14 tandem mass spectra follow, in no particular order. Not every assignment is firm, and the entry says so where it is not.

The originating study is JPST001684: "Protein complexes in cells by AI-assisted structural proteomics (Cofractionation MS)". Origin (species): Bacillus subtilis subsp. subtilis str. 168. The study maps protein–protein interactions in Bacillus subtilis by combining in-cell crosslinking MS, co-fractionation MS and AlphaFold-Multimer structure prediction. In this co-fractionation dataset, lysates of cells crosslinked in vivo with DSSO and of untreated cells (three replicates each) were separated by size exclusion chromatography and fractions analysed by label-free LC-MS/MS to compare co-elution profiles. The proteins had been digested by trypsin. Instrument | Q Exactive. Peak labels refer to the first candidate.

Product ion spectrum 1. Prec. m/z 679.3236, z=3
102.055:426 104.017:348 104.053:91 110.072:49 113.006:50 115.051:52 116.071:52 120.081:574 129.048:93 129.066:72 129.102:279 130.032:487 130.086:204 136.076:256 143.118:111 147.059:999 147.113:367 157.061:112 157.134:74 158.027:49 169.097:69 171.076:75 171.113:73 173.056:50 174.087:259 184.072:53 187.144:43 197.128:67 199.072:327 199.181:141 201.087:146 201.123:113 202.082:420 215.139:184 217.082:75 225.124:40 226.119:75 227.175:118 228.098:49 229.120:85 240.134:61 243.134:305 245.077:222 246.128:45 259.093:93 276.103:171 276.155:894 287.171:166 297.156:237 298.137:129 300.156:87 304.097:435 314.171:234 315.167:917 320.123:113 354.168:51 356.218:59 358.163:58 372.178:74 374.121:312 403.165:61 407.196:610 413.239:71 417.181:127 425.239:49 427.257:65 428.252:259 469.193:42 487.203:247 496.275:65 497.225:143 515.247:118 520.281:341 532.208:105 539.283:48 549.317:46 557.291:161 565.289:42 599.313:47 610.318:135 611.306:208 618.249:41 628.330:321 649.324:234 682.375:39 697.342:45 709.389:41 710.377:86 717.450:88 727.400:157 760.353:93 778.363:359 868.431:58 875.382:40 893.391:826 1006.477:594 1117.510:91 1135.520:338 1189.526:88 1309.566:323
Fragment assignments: none made
Plausible peptides: not identified

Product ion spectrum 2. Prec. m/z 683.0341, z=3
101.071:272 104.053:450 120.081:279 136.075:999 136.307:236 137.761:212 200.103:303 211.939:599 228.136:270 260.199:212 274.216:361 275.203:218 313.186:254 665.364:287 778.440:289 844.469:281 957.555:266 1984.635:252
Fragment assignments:
260.199  y2
844.469  y7
957.555  y8
665.364  y11^2+
200.103  b2
313.186  b3
101.071  immonium Q
104.053  immonium M
136.075  immonium Y
Plausible peptides:
1. AQLNQYMQLIE(me)NDIVLK [25%]
2. AQLNQYMQLIEND(me)IVLK [10%]

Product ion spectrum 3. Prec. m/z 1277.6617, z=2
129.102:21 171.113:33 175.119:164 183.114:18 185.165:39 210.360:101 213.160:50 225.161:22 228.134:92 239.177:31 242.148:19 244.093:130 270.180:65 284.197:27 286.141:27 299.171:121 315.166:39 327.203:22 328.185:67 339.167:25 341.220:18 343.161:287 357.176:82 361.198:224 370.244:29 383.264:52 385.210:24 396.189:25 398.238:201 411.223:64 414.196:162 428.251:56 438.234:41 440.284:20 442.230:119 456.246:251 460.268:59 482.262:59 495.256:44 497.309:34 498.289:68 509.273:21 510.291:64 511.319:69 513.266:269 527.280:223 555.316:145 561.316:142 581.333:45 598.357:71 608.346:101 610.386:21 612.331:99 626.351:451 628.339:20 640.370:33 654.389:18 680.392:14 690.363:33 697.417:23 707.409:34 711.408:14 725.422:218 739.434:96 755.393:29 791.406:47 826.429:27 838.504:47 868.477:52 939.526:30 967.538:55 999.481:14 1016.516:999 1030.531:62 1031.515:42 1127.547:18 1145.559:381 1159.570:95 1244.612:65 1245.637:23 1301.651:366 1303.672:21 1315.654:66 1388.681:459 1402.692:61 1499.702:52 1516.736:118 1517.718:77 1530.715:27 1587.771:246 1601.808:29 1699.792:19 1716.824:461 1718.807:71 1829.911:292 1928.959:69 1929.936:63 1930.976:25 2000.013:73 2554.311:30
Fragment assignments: none made
Plausible peptides: unknown

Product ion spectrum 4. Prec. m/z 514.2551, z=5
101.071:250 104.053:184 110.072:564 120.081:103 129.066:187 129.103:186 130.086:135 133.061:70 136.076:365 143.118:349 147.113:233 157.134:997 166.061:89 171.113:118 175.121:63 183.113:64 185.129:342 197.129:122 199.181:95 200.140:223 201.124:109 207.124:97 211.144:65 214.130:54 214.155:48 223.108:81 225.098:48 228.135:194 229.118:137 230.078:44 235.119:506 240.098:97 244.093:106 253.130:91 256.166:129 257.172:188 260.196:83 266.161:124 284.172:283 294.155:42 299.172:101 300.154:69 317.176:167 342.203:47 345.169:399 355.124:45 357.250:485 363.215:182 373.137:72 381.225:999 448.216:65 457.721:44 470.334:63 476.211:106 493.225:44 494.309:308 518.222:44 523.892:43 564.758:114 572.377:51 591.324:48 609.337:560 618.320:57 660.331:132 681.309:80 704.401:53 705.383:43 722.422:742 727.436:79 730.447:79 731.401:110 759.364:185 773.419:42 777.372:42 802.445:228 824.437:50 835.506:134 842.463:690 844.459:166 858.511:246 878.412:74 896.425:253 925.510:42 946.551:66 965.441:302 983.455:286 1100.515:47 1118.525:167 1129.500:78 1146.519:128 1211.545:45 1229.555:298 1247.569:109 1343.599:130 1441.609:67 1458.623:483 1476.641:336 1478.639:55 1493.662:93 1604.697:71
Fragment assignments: none made
Plausible peptides: unknown

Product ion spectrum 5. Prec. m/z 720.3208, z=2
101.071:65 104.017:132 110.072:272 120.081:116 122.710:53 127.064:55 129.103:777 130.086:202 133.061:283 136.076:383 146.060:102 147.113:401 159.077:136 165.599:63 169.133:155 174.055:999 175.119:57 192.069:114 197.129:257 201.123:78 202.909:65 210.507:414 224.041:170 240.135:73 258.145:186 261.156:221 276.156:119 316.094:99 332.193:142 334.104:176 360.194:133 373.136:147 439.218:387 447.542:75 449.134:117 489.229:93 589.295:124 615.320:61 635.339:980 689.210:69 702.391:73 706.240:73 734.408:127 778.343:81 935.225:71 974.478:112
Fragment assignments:
147.113  y1
276.156  y2
439.218  y3
635.339  y5
734.408  y6
334.104  b2
449.134  b3
706.240  b5
129.103  y1-18
130.086  y1-17
258.145  y2-18
974.478  y8-17
316.094  b2-18
689.210  b5-17
360.194  internal-PVY
373.136  internal-DQE
101.071  immonium Q
136.076  immonium Y
Plausible peptides:
1. DW(diox)DQEVPVYEK [90%]

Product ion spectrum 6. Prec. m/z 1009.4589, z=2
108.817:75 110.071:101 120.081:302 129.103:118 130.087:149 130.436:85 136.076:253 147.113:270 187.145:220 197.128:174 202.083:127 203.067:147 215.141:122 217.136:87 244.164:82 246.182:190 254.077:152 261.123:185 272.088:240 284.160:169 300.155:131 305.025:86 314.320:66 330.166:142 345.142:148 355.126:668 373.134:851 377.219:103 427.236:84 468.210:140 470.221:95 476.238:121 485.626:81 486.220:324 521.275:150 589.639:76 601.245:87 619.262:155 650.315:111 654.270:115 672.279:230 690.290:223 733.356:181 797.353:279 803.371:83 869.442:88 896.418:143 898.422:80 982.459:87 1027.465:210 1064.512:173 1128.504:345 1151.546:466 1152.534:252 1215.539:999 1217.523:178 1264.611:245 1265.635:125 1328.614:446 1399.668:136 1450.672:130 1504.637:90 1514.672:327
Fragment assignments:
147.113  y1
246.182  y2
377.219  y3
521.275  y5
650.315  y6
797.353  y7
896.418  y8
1027.465  y9
1128.504  y10
1215.539  y11
1328.614  y12
1399.668  y13
1514.672  y14
203.067  b2
619.262  b6
690.290  b7
803.371  b8
129.103  y1-18
130.087  y1-17
733.356  y7-64
1064.512  y10-64
1151.546  y11-64
272.088  b3-18
373.134  b4-18
486.220  b5-18
601.245  b6-18
672.279  b7-18
187.145  internal-TI-28
197.128  internal-TI-18
215.141  internal-TI
300.155  internal-IDA
330.166  internal-TID
Plausible peptides:
1. N(deam)SSTIDALSTMVM(ox)EGSMVK [99%]

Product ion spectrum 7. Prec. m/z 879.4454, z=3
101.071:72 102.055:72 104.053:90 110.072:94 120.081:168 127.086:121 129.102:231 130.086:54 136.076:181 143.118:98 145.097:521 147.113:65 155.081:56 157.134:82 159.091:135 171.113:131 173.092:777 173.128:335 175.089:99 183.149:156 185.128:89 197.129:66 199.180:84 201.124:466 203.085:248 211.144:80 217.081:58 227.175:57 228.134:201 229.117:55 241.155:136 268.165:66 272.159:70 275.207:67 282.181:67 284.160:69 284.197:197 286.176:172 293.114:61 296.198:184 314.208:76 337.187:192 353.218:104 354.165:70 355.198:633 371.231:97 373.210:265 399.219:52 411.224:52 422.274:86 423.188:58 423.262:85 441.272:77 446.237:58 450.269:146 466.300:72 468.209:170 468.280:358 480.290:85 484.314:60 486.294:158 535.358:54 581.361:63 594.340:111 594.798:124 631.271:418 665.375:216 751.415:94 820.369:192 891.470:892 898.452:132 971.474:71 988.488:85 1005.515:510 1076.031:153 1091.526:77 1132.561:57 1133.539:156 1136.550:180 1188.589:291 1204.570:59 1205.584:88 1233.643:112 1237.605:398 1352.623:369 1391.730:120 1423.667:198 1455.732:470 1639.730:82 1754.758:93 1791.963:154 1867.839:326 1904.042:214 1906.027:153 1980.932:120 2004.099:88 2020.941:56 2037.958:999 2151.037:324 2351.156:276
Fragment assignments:
147.113  y1
480.290  y3
594.340  y4
665.375  y5
891.470  y7
446.237  y7^2+
1005.515  y8
1136.550  y9
1237.605  y10
1352.623  y11
1423.667  y12
1639.730  y14
820.369  y14^2+
1754.758  y15
1867.839  y16
1980.932  y17
2037.958  y18
2151.037  y19
1076.031  y19^2+
1132.561  y20^2+
2351.156  y21
173.092  b2
286.176  b3
373.210  b4
486.294  b5
129.102  y1-18
130.086  y1-17
988.488  y8-17
2020.941  y18-17
155.081  b2-18
268.165  b3-18
355.198  b4-18
468.280  b5-18
581.361  b6-18
145.097  a2
143.118  internal-LG-28
157.134  internal-AI-28
171.113  internal-LG
173.128  internal-IS-28
185.128  internal-AI
199.180  internal-LL-28
201.124  internal-IS
217.081  internal-SE
227.175  internal-LL
229.117  internal-LD
272.159  internal-AIS
284.197  internal-LLG
296.198  internal-ISL-18
314.208  internal-ISL
371.231  internal-SLLG
102.055  immonium E
104.053  immonium M
136.076  immonium Y
Plausible peptides:
1. TAISLLGLLDSEADTMNPEANYR(me)K [85%]

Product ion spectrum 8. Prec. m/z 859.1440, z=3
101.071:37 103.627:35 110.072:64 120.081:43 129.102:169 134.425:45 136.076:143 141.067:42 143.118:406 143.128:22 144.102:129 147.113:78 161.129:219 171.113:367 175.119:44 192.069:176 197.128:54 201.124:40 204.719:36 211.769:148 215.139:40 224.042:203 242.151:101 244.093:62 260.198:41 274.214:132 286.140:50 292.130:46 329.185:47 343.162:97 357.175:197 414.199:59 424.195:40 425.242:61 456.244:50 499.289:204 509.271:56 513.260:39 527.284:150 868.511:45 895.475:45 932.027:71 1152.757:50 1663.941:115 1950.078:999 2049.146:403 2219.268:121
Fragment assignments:
147.113  y1
260.198  y2
1152.757  y10
1663.941  y15
932.027  y18^2+
1950.078  y19
2049.146  y20
2219.268  y22
171.113  b2
242.151  b3
357.175  b4
414.199  b5
527.284  b6
129.102  y1-18
509.271  b6-18
143.118  a2
329.185  a4
499.289  a6
201.124  internal-TV
244.093  internal-ADG
286.140  internal-DGL
101.071  immonium Q
110.072  immonium H
Plausible peptides:
1. GLADGLVSGAAHSTADTVR(me)PALQIIK [30%]

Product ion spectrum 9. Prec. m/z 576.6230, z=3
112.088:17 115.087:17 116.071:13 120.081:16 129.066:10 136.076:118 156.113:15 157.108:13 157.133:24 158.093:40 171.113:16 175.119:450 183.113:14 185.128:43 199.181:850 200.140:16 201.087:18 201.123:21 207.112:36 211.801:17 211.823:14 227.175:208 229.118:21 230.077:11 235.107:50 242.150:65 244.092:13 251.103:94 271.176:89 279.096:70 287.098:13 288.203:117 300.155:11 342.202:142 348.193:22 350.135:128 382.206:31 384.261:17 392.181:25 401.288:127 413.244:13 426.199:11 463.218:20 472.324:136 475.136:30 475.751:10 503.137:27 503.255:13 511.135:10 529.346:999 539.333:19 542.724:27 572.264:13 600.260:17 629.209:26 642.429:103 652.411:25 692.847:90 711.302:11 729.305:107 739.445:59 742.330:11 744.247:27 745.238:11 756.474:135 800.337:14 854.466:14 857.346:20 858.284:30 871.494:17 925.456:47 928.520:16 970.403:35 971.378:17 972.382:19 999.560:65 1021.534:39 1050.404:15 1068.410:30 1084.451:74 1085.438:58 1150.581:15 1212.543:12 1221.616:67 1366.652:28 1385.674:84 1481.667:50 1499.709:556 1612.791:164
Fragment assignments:
175.119  y1
288.203  y2
401.288  y3
472.324  y4
529.346  y5
642.429  y6
756.474  y7
871.494  y8
928.520  y9
999.560  y10
227.175  b2
342.202  b3
729.305  b6
800.337  b7
972.382  b9
157.108  y1-18
158.093  y1-17
271.176  y2-17
384.261  y3-17
739.445  y7-17
854.466  y8-17
1068.410  b10-18
199.181  a2
129.066  internal-AG
157.133  internal-AL-28
171.113  internal-IG
185.128  internal-AL
201.123  internal-LD-28
207.112  internal-YA-28
229.118  internal-LD
230.077  internal-DN
235.107  internal-YA
242.150  internal-IGA
244.092  internal-AGD
251.103  internal-DY-28
279.096  internal-DY
287.098  internal-GDN
350.135  internal-DYA
392.181  internal-LDY
463.218  internal-LDYA
503.137  internal-DYAE(al)
112.088  immonium R-17
136.076  immonium Y
Plausible peptides:
1. LLDYAEAGDNIGALLR, carrying an aluminium ion in place of three protons (+23.958 Da) at an undetermined site [90%]

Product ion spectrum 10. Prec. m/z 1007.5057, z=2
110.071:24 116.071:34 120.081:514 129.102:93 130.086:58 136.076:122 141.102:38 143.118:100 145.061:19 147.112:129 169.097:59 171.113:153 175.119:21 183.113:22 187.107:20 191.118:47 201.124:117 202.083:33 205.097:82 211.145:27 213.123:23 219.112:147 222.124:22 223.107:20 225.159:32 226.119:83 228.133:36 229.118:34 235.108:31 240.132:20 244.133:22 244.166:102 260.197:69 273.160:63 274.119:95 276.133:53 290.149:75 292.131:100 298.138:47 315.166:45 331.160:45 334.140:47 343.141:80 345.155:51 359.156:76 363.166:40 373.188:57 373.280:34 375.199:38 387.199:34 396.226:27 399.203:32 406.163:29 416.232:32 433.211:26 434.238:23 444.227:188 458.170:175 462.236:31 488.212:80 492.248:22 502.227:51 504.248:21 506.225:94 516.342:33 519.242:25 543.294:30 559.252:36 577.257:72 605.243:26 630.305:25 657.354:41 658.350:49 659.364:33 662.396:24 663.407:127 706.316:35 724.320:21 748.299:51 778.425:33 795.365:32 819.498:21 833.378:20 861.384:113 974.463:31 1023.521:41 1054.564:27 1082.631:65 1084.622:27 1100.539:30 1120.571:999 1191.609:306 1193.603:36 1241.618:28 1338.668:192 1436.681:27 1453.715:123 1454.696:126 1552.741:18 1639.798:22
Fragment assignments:
147.112  y1
260.197  y2
373.280  y3
516.342  y4
663.407  y5
778.425  y6
1023.521  y8
1120.571  y9
1191.609  y10
1338.668  y11
1453.715  y12
1552.741  y13
1639.798  y14
171.113  b2
375.199  b4
462.236  b5
129.102  y1-18
130.086  y1-17
1436.681  y12-17
444.227  b5-18
543.294  b6-18
143.118  a2
434.238  a5
141.102  internal-AP-28
145.061  internal-GS
169.097  internal-AP
187.107  internal-SV
191.118  internal-AF-28
205.097  internal-FG
219.112  internal-AF
274.119  internal-FGS-18
276.133  internal-AFG
292.131  internal-FGS
334.140  internal-DFA
343.141  internal-APC[+71.0371]
359.156  internal-GSVD
363.166  internal-AFGS
406.163  internal-DFE[+14.0157]
433.211  internal-VDFA
458.170  internal-PC[+71.0371]AD
519.242  internal-DFE[+14.0157]L
605.243  internal-PC[+71.0371]ADF
748.299  internal-PC[+71.0371]ADFE[+14.0157]
120.081  immonium F
Plausible peptides:
1. VAFGSVDFAPC[+71.0371]ADFE[+14.0157]LLK [40%]

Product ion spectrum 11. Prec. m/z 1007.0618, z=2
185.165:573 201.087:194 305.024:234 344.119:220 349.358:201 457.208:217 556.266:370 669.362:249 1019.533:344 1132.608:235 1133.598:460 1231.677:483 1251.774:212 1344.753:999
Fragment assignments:
1019.533  y9
1132.608  y10
1231.677  y11
1344.753  y12
556.266  b5
669.362  b6
185.165  a2
344.119  internal-DNN
Plausible peptides:
1. VIDNNIIVLE(me)DLTLDTAK [20%]
2. VIDNNIIVLEDLTLD(me)TAK [10%]
3. VIDNNIIVLED(me)LTLDTAK [10%]

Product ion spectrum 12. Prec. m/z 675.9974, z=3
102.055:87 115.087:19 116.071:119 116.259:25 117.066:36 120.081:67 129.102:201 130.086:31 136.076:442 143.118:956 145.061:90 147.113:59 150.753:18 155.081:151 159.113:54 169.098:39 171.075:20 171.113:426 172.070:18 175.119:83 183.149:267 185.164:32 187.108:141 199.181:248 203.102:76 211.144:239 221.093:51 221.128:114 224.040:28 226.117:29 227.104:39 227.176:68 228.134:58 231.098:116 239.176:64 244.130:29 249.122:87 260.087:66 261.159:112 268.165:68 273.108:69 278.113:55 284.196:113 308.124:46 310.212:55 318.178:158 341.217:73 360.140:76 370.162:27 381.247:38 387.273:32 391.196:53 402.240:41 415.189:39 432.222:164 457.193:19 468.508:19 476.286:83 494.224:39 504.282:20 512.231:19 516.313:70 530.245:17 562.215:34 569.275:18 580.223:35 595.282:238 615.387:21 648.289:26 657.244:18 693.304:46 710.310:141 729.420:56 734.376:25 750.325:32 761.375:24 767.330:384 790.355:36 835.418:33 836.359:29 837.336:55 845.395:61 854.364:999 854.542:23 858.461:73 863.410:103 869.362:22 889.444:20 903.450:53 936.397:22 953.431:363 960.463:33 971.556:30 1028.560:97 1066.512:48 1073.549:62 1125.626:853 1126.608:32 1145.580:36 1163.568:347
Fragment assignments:
147.113  y1
318.178  y3
432.222  y4
595.282  y5
710.310  y6
767.330  y7
854.364  y8
953.431  y9
1066.512  y10
1163.568  y11
171.113  b2
284.196  b3
341.217  b4
504.282  b5
734.376  b7
863.410  b8
960.463  b9
1073.549  b10
129.102  y1-18
130.086  y1-17
244.130  y2-17
415.189  y4-17
836.359  y8-18
837.336  y8-17
936.397  y9-17
845.395  b8-18
143.118  a2
476.286  a5
835.418  a8
117.066  internal-SG-28
145.061  internal-SG
159.113  internal-VS-28
169.098  internal-VS-18
172.070  internal-NG
183.149  internal-PL-28
187.108  internal-VS
199.181  internal-IL-28
203.102  internal-SE(me)-28
211.144  internal-PL
221.093  internal-GY
227.104  internal-EP
227.176  internal-IL
231.098  internal-SE(me)
260.087  internal-SGD
273.108  internal-E(me)E
278.113  internal-YN
308.124  internal-GYS
310.212  internal-PLV
360.140  internal-SE(me)E
370.162  internal-E(me)EP
457.193  internal-SE(me)EP
102.055  immonium E
136.076  immonium Y
Plausible peptides:
1. GILGYSE(me)EPLVSGDYNGNK [70%]
2. GILGYSEE(me)PLVSGDYNGNK [15%]

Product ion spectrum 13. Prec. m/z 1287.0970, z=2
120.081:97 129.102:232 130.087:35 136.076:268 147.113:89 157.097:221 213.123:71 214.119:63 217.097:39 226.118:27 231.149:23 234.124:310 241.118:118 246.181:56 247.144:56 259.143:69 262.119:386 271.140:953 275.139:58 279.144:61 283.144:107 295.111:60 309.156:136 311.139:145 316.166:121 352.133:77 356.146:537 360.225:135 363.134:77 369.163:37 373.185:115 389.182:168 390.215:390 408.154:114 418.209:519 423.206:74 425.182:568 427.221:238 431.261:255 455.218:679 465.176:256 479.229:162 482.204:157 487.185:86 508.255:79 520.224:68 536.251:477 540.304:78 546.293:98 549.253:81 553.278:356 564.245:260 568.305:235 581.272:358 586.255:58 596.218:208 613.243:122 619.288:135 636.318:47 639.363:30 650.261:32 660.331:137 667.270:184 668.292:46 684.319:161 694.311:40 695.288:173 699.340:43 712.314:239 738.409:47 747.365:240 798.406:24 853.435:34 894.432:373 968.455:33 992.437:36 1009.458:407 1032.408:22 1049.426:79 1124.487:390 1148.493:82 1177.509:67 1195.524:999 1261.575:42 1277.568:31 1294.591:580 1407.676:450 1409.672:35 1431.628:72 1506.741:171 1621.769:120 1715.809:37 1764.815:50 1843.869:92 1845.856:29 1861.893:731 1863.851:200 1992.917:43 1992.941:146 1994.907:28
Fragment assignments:
147.113  y1
246.181  y2
360.225  y3
431.261  y4
546.293  y5
660.331  y6
747.365  y7
894.432  y8
1009.458  y9
1124.487  y10
1195.524  y11
1294.591  y12
1407.676  y13
1506.741  y14
1621.769  y15
1764.815  y16
1861.893  y17
1992.917  y18
157.097  b2
271.140  b3
418.209  b4
581.272  b5
712.314  b6
130.087  y1-17
992.437  y9-17
1177.509  y11-18
1277.568  y12-17
1843.869  y17-18
564.245  b5-17
695.288  b6-17
129.102  a2
390.215  a4
553.278  a5
684.319  a6
213.123  internal-PE(me)-28
214.119  internal-VN
234.124  internal-NF-28
241.118  internal-PE(me)
262.119  internal-NF
283.144  internal-FY-28
295.111  internal-YM
311.139  internal-FY
356.146  internal-PE(me)D
425.182  internal-NFY
455.218  internal-PE(me)DV
487.185  internal-MPE(me)D
120.081  immonium F
136.076  immonium Y
Plausible peptides:
1. GVNFYMPE(me)DVLVADDFSNDANVK [90%]

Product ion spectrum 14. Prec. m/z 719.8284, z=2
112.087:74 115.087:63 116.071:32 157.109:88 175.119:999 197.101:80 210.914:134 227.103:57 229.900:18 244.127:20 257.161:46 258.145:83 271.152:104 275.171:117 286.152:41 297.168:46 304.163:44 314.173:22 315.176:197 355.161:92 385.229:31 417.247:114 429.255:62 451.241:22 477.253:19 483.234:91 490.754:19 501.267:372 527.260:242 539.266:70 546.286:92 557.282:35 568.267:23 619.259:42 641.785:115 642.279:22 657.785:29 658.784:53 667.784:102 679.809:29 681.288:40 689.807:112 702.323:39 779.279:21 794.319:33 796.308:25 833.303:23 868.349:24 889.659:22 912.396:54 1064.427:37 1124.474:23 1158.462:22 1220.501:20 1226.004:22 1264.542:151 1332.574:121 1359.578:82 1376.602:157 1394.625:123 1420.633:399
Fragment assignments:
175.119  y1
304.163  y2
417.247  y3
546.286  y4
912.396  y7
1124.474  y9
315.176  b3
527.260  b5
1264.542  b11
157.109  y1-18
286.152  y2-18
794.319  y6-17
297.168  b3-18
112.087  immonium R-17
Plausible peptides:
1. GTRPDTNEEIER with a sodium ion in place of a proton (+21.982 Da); the site is not settled [90%]